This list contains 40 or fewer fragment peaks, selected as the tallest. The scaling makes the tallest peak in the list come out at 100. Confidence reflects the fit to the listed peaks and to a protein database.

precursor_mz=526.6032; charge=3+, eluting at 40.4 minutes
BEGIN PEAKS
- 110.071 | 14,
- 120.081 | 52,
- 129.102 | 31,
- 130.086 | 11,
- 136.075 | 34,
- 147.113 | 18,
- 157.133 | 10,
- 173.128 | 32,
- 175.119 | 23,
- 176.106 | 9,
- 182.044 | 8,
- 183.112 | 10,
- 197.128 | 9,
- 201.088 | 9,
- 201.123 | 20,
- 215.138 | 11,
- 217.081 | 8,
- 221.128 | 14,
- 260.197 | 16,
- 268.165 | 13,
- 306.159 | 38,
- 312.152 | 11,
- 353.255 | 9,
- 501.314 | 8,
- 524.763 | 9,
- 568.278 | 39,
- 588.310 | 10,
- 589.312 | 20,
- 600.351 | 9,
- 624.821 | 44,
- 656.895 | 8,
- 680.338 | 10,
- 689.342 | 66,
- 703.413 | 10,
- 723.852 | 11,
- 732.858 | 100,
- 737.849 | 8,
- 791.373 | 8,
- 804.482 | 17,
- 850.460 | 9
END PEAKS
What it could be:
1. LSELSTNERLEMR	0.99
Modifications: none
Intensity explained: 53%
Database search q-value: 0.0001
Measured neutral mass: 1576.788 Da
Annotated peaks:
175.119 → y_1
306.159 → y_2
524.763 → y_8 2+
568.278 → y_9 2+
624.821 → y_10 2+
689.342 → y_11 2+
732.858 → y_12 2+
201.123 → b_2
680.338 → y_11-H2O 2+
723.852 → y_12-H2O 2+
183.112 → b_2-H2O
312.152 → b_3-H2O
173.128 → a_2
217.081 → int(SE)

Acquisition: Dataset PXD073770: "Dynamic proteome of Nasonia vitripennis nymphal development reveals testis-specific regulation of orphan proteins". Origin (species): Nasonia vitripennis. Proteins were proteolysed with trypsin. Instrument = Q Exactive HF.